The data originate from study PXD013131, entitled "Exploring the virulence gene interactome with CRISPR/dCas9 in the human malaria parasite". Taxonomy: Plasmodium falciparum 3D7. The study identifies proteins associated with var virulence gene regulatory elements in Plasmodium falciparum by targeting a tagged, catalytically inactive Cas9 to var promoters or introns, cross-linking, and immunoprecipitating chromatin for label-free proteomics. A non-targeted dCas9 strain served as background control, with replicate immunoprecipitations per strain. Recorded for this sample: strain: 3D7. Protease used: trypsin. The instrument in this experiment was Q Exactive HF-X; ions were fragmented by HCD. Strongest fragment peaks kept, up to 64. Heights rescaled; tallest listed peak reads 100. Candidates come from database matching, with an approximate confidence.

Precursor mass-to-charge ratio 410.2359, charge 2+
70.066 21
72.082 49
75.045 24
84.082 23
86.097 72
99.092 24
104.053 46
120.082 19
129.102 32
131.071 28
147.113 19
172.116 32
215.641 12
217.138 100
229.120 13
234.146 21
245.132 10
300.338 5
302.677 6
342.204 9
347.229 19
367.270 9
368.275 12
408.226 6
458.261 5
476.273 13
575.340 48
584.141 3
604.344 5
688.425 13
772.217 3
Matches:
1) MIVELSK (99%)
Modifications: none; Calculated monoisotopic mass: 818.4572 Da; Mass error: +0.1 ppm; Protein's organism: Plasmodium falciparum
Assignments:
ion	m/z
Imm-V	72.082
Imm-K-NH3	84.082
Imm-L/I	86.097
Imm-M	104.053
y1-H2O	129.102
y1	147.113
a2	217.138
internal-VE	229.120
y2	234.146
b2	245.132
internal-IVE	342.204
y3	347.229
y4-H2O	458.261
y4	476.273
y5	575.340
y6	688.425